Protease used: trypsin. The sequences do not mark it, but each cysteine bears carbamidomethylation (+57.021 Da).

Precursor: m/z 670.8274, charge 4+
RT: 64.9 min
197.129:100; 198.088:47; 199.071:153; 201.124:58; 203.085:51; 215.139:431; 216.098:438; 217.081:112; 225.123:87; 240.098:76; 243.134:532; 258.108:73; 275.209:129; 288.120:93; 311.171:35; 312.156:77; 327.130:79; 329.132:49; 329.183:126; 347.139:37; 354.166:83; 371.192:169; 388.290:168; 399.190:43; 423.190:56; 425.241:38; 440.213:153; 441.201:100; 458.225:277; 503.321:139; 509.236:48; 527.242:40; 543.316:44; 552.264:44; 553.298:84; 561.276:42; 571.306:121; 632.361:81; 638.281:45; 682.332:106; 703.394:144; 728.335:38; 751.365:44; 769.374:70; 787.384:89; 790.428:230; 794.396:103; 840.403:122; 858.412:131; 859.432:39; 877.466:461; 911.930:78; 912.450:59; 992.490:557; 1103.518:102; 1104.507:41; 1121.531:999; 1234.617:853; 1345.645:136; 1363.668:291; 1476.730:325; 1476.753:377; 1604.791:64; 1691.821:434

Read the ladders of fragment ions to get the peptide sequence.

The precursor m/z of 670.8274 at charge 4+ translates to a neutral mass of 2679.280 Da.

With water plus a proton (19.018) as the starting point, the y ladder from the C-terminus reads:
y2 275.209: +256.191 = possibly K + K
y3 388.290: +113.081 = L/I
y4 503.321: +115.031 = D
y5 632.361: +129.040 = E
y6 703.394: +71.033 = A
y7 790.428: +87.034 = S
y8 877.466: +87.038 = S
y9 992.490: +115.024 = D
y10 1121.531: +129.041 = E
y11 1234.617: +113.086 = L/I
y12 1363.668: +129.051 = E
y13 1476.753: +113.085 = L/I
Step from the final y ion to the whole peptide (MH+): 1203.53 = residues left unassigned

Series: b; read from: N-terminus; start: a proton (1.007):
b2 243.134: +242.127 = a gap consistent with E + L/I, or K + N
b3 371.192: +128.058 = Q
b4 458.225: +87.033 = S
b5 571.306: +113.081 = L/I
b7 787.384: +216.078 = a gap consistent with D + T, or E + S
b8 858.412: +71.028 = A

From b 858.412, y 1476.753 and the neutral mass: 346.13 = residues left unassigned

That gives <gap 242.127>QSL<gap 216.078>A<gap 346.13>LELEDSSAEDL<gap 256.191>; these steps do not settle the rest. Any L could be I.

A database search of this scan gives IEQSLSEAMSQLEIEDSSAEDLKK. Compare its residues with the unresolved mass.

- IE: calculated 242.127, observed 242.127
- SE: calculated 216.075, observed 216.078
- MSQ: calculated 346.131, observed 346.13
- KK: calculated 256.190, observed 256.191
Whole peptide: calculated 2679.280 Da, measured 2679.280.

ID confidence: 99%
Explained peaks: int(QS-18) 198.088; int(SE-18) 199.071; int(SL) 201.124; int(AM) 203.085; a_2 215.139; int(QS) 216.098; int(SE) 217.081; b_2-18 225.123; int(EQ-18) 240.098; b_2 243.134; int(EQ) 258.108; y_2 275.209; int(SEA) 288.120; int(QSL-18) 311.171; int(QSL) 329.183; int(MSQ) 347.139; b_3-17 354.166; b_3 371.192; y_3 388.290; b_4-18 440.213; b_4-17 441.201; b_4 458.225; y_4 503.321; a_5 543.316; y_10-18^2 552.264; b_5-18 553.298; y_10^2 561.276; b_5 571.306; y_5 632.361; y_12^2 682.332; y_6 703.394; b_7-18 769.374; b_7 787.384; y_7 790.428; y_14-17^2 794.396; b_8-18 840.403; b_8 858.412; y_8 877.466; y_16^2 911.930; y_9 992.490; y_10-18 1103.518; y_10-17 1104.507; y_10 1121.531; y_11 1234.617; y_12-18 1345.645; y_12 1363.668; y_13 1476.753; y_14 1604.791; y_15 1691.821